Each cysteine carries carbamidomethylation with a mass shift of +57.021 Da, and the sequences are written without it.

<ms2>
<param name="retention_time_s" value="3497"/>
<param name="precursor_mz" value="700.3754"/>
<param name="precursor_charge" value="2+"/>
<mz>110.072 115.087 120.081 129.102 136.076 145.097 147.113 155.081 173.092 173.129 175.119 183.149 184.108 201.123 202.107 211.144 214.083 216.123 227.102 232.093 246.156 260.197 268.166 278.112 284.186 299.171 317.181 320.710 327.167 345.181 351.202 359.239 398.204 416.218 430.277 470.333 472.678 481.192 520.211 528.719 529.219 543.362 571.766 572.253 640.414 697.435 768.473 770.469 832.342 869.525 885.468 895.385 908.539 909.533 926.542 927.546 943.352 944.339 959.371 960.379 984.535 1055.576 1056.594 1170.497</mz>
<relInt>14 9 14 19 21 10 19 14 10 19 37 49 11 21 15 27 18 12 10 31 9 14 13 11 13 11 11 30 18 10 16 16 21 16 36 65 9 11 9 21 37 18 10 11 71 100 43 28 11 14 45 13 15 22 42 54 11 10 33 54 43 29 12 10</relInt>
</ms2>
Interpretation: SGSLAVDNADPILK, 99%
Mods: none | Chemical formula: C60H102N16O22 | Calculated mass: 1398.7355 Da | Precursor error: +0.6 ppm | Explained intensity: 24% | Cleavages seen: 7 of 13 | Protein match: Glycogen debranching enzyme (Agl, F8VPN4) | Neutral mass: 1398.736 Da | Order not fixed by the main ion series: S1-S3, D7-D10, P11-I12
Fragment assignments: 129.10 y_1-H2O; 147.11 y_1; 214.08 b_3-H2O; 232.09 b_3; 260.20 y_2; 317.18 a_4; 327.17 b_4-H2O; 345.18 b_4; 398.20 b_5-H2O; 416.22 b_5; 470.33 y_4; 885.47 y_8; 984.54 y_9; 1055.58 y_10
Probable co-eluting peptide: ISM(+15.99)SHEEEPLGTAGPLALAR, 3+, precursor 699.02. Ions: 175.12 y_1; 201.12 b_2; 246.16 y_2; 359.24 y_3; 430.28 y_4; 543.36 y_5; 572.25 b_5; 640.41 y_6; 697.44 y_7; 768.47 y_8; 869.53 y_9; 926.54 y_10

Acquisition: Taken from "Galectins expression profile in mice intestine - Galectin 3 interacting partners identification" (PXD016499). Sampled organism(s): Mus musculus. Sample details: strain: C57BL/6; material: jejunum enterocytes. Digestion was done with trypsin. Frag. method: HCD.